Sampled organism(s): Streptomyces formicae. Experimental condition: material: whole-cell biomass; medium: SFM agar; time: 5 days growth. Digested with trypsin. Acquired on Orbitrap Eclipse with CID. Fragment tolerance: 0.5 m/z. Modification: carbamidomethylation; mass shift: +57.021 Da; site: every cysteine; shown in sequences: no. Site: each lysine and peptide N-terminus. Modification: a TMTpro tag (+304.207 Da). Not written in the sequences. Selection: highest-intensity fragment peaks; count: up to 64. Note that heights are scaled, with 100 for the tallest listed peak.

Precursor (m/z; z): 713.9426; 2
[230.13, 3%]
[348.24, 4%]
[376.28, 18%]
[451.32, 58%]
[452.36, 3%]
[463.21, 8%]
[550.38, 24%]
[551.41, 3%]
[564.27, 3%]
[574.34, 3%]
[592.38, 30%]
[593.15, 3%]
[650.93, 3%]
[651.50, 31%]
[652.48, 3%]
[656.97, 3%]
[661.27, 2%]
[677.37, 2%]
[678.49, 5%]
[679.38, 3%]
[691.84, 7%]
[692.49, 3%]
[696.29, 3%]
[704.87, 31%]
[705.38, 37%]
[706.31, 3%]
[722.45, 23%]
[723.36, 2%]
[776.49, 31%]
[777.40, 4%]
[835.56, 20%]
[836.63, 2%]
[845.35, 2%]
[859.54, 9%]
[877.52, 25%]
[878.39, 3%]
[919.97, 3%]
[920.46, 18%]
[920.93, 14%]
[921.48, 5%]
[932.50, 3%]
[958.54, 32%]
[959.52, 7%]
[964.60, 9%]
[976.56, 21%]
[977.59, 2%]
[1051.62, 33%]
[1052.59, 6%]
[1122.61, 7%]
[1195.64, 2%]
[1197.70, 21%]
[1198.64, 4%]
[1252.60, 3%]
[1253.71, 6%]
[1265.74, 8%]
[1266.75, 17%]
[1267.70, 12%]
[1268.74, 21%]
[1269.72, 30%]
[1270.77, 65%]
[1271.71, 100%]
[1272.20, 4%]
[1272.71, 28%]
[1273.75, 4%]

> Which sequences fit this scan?
ASELATVK [almost certain]

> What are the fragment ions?
ion	m/z
a1	348.24
b1	376.28
y1	451.32
y1 isotope	452.36
b2	463.21
y2	550.38
y2 isotope	551.41
a3	564.27
b3-H2O	574.34
b3	592.38
y3	651.50
y3 isotope	652.48
a4	677.37
parent-H2O++	704.87
y4	722.45
y4 isotope	723.36
b5	776.49
b5 isotope	777.40
y5	835.56
y5 isotope	836.63
b6-H2O	859.54
b6	877.52
b6 isotope	878.39
b7-H2O	958.54
b7-H2O isotope	959.52
y6	964.60
b7	976.56
b7 isotope	977.59
y7	1051.62
y7 isotope	1052.59

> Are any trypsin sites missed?
No missed sites.

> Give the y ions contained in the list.
y1, y2, y3, y4, y5, y6 and y7.

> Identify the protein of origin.
Peptidase S8/S53 domain-containing protein (KY5_5080, A0A291QEW0), residues 806 to 813.

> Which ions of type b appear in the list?
b1, b2, b3, b5, b6 and b7.